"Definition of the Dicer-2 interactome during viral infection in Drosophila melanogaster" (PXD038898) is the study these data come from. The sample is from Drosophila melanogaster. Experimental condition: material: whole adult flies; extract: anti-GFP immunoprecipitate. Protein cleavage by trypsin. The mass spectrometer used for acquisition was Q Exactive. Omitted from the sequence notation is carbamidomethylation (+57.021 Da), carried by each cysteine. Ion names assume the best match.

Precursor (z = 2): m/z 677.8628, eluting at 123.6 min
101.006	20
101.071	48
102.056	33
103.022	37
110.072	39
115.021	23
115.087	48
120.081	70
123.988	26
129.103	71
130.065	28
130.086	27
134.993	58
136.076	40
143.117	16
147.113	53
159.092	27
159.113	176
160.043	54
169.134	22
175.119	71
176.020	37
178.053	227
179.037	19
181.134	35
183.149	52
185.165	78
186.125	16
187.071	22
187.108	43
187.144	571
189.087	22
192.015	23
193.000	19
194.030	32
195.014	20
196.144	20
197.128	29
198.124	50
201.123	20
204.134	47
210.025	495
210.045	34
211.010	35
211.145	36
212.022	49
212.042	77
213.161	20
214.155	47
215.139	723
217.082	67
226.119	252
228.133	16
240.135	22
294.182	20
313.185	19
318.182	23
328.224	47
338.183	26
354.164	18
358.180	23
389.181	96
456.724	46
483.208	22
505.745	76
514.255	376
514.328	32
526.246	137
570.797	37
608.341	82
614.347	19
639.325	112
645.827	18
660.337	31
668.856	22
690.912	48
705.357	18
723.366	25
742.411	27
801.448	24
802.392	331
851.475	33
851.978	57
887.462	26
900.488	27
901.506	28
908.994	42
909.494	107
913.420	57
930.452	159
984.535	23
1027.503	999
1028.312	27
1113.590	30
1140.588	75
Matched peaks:
| m/z | ion |
|---|---|
| 175.119 | y1 +R |
| 338.183 | y2 +Y |
| 526.246 | y4 +GM |
| 639.325 | y5 +L |
| 802.392 | y6 +Y |
| 930.452 | y7 +Q |
| 1027.503 | y8 +P |
| 514.255 | y8++ |
| 1140.588 | y9 +L |
| 570.797 | y9++ |
| 215.139 | b2 +TL |
| 328.224 | b3 +L |
| 913.420 | y7-NH3 |
| 505.745 | y8-NH3++ |
| 197.128 | b2-H2O |
| 187.144 | a2 |
| 668.856 | precursor-H2O++ |
| 183.149 | internal-LP-CO |
| 198.124 | internal-PQ-CO |
| 211.145 | internal-LP |
| 226.119 | internal-PQ |
| 389.181 | internal-PQY |
| 101.071 | imm Q |
| 136.076 | imm Y |
Best hit: TLLPQYLGMYR (very high, 99%)
PTMs: none
Chemical formula: C63H99N15O16S
Calculated mass: 1353.7115 Da
Precursor mass error: -0.3 ppm
Share of listed intensity explained: 58%
Backbone bonds with an ion: 8 of 10
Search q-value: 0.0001
From protein: Phosphatidylinositol 5-phosphate 4-kinase, isoform A (PIP4K, Q8SXX1)
Species: Drosophila melanogaster
Measured neutral mass: 1353.711 Da
Order not shown by the fragments: T1-L2, G8-M9